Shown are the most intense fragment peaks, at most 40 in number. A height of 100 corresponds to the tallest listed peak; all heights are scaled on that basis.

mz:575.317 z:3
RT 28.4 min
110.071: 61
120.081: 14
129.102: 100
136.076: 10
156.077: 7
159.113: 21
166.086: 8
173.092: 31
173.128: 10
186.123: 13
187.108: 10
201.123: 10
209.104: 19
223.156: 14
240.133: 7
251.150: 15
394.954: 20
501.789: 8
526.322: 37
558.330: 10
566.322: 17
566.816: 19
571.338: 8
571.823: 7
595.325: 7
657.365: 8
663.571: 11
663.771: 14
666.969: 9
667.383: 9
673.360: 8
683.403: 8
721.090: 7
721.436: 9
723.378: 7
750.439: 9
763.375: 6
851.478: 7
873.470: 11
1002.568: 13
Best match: HAITATQKTVDGPSGKL (almost certain, 99%)
Monoisotopic mass: 1722.9264 Da
Backbone bonds with an ion: 7 of 16
Protein's organism: Homo sapiens
Measured neutral mass: 1722.929 Da
Fragment matches: H immonium 110.071, y3++ 159.113, b2 209.104, y6 558.330, b6 595.325, y7 673.360, b7 723.378, b8 851.478, y9 873.470

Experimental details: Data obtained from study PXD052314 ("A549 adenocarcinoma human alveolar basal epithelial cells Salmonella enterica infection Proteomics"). Species listed for the study: Escherichia coli and Homo sapiens. Conditions of this sample: strain: A549; material: cells. Sample preparation did not include digestion with a protease. The instrument in this experiment was Orbitrap Exploris 480; ions were fragmented by HCD.